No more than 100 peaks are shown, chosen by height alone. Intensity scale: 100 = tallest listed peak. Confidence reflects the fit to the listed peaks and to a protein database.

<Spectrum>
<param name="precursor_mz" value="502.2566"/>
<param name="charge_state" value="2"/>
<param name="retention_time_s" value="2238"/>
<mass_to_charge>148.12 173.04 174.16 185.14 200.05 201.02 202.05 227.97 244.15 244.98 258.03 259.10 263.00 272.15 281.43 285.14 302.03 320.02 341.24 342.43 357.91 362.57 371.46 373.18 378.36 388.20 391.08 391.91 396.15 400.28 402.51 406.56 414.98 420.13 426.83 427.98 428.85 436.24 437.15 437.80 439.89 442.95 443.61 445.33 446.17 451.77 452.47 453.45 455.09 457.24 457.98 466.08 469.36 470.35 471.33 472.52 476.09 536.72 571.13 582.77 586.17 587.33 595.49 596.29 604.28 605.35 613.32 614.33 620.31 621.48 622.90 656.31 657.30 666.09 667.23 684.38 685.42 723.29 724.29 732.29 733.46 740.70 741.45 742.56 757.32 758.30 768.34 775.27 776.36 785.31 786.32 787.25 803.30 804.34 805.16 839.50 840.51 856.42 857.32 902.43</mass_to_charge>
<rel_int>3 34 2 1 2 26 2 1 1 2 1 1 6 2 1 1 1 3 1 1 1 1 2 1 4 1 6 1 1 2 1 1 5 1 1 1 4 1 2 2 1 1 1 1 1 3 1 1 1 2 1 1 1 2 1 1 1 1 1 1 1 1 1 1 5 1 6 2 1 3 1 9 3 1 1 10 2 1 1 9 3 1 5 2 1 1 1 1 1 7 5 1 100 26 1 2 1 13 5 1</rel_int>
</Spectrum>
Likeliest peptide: TVAKVNAGDE
How sure: secure
Molecular formula: C41H70N12O17 | Calculated mass: 1002.4982 Da | Precursor error: +0.5 ppm | Backbone bonds with an ion: 8 of 9 | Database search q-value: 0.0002 | Source protein: Iron-sulfur cluster biogenesis chaperone, mitochondrial (ssc1, P22774) | Protein positions: 618-627 | Species: Schizosaccharomyces pombe | Residues the ladder does not order: V5-N6
Peak labels: 148.12 y1+, 173.04 a2+, 201.02 b2+, 263.00 y2+, 320.02 y3+, 391.08 y4+, 391.91 y4+ M+1, 451.77 y9++, 604.28 y6+, 605.35 y6+ M+1, 613.32 b6+, 614.33 b6+ M+1, 656.31 a7+, 684.38 b7+, 685.42 b7+ M+1, 732.29 y7+, 733.46 y7+ M+1, 741.45 b8+, 742.56 b8+ M+1, 785.31 y8-H2O+, 803.30 y8+, 804.34 y8+ M+1, 856.42 b9+, 857.32 b9+ M+1

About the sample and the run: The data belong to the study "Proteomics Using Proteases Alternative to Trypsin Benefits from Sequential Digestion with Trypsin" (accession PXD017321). The material is from Schizosaccharomyces pombe OY26. The sample: strain: oy26; material: whole cell lysate; extract: in-gel digest with GluC. Enzyme used for proteolysis: Glu-C. Recorded with CID fragmentation (instrument: LTQ Orbitrap Elite). Low-resolution MS/MS; allow 0.5 m/z on fragment masses.